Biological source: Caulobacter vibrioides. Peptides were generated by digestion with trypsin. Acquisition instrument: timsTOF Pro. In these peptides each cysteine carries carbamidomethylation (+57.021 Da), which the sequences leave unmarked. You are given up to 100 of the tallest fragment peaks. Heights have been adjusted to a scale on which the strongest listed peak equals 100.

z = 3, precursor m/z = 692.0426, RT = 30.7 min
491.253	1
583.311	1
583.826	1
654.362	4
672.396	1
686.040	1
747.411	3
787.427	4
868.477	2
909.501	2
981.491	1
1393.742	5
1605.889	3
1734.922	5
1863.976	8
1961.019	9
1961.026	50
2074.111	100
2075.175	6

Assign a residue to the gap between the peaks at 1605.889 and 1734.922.
Gap: 129.033 | Match: glutamate (E) | Residue mass: 129.043

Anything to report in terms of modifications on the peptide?
No, none.

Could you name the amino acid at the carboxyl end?
Arginine, written R.

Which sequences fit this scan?
1. IPEELVIDLAGHDIGDVIR (99%)

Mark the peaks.
672.396 [y6], 787.427 [y7], 491.253 [y9²⁺], 583.311 [y11²⁺], 1393.742 [y13], 1605.889 [y15], 1734.922 [y16], 1863.976 [y17], 1961.026 [y18], 909.501 [b8], 686.040 [parent-H2O³⁺], 2074.111 [parent]

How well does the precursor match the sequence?
Since the calculated m/z is 692.0441, the error works out to -2.2 ppm.

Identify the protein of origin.
Large ribosomal subunit protein bL25 (rplY, Q9AAV8), residues 141 to 159.

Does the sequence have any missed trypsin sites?
Count: 0.

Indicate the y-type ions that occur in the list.
y6, y7, y9, y11, y13, y15, y16, y17 and y18.